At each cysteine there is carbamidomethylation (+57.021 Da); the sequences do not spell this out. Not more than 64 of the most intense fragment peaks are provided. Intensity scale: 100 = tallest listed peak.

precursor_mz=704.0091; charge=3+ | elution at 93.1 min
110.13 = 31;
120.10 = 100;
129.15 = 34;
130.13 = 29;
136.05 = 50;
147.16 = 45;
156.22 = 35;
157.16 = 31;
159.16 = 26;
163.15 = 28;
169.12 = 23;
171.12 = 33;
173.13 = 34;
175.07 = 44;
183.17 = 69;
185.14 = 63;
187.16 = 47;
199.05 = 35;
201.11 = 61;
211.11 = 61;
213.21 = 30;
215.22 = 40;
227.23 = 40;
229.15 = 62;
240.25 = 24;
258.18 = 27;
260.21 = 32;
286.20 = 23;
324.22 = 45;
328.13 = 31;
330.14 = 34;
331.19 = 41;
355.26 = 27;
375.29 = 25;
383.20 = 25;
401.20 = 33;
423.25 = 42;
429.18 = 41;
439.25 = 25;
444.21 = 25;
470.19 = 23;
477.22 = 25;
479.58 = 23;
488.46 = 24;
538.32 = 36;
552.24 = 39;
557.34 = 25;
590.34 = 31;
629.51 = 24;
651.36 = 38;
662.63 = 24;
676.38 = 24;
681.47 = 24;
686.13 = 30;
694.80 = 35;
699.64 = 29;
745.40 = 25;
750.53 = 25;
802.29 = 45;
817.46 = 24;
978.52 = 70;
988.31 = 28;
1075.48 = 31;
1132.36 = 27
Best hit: IDVPLLVEVGSGENW[+31.9898]DQAH (confidence 85%)
Precursor error: +1.9 ppm; Backbone bonds with an ion: 13 of 18; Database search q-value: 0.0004; Stretches of unproven order: I1-D2, P4-L6, E8-V9, N14-W15
Explained peaks: 156.22 y1+ | 227.23 y2+ | 355.26 y3+ | 470.19 y4+ | 802.29 y6+ | 988.31 y8+ | 1075.48 y9+ | 1132.36 y10+ | 229.15 b2+ | 328.13 b3+ | 651.36 b6+ | 750.53 b7+ | 590.34 b12++ | 201.11 a2+ | 538.32 b5+ or y9++ | 110.13 imm H

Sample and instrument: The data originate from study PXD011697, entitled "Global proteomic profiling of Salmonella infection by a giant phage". The sample comes from Salmonella phage SPN3US. The sample: material: cells; medium: M9CA medium with glucose. Cleavage enzyme: trypsin. Spectrometer: Orbitrap Fusion Lumos. The fragment scans are low resolution (about ±0.5 m/z).